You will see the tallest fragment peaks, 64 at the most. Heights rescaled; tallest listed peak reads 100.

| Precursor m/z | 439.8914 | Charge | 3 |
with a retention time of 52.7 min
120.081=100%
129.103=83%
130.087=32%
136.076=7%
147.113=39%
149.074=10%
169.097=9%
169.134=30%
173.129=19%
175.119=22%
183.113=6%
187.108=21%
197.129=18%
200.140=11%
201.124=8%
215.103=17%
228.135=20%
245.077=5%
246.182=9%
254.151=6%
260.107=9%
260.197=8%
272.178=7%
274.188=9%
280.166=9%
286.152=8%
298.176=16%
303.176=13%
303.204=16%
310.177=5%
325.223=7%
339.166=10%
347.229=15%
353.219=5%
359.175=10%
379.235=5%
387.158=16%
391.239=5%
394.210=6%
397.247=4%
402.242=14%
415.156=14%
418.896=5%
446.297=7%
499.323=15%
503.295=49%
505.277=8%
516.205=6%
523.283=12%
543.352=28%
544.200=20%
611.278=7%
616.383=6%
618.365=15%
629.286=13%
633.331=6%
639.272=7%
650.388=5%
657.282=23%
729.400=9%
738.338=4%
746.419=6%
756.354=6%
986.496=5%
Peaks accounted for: {"175.119": "y1", "303.176": "y2", "402.242": "y3", "503.295": "y4", "616.383": "y5", "215.103": "b2", "286.152": "y2-17", "986.496": "y9-18", "187.108": "a2"}
Best match: VDVDGDTLTVQR - firm, 99%
Modified residues: none
Monoisotopic mass: 1316.6572 Da
Explained intensity: 16%
Cleavages seen: 6 of 11
Precursor neutral mass: 1316.652 Da
Order not fixed by the main ion series: V1-D2, V3-T7

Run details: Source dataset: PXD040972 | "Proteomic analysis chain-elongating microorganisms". Sample conditions: organism: Clostridium kluyveri-dominated enrichment culture; material: cell pellet; medium: mineral medium. The enzyme used for digestion was trypsin. Which instrument and fragmentation? Q Exactive and HCD.